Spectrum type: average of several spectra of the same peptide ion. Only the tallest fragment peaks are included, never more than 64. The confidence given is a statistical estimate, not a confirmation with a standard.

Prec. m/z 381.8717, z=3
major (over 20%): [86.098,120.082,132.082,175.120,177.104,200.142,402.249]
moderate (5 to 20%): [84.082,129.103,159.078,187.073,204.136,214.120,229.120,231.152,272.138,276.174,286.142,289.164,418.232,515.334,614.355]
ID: DAVEDVILNR - confident, 99%
PTMs: none
Formula: C48H82N14O18
Calculated monoisotopic mass: 1142.5932 Da
Share of listed intensity explained: 47%
Bonds covered: 6 of 9
Source protein: Methionine synthase (metH, P13009)
Species: Escherichia coli
Peak annotations: {"175.120": "y1", "289.164": "y2", "402.249": "y3", "515.334": "y4", "187.073": "b2", "286.142": "b3", "272.138": "y2-NH3", "159.078": "a2", "229.120": "int. VE", "86.098": "immonium L/I"}

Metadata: Sample origin: Escherichia coli. Fragmentation by HCD.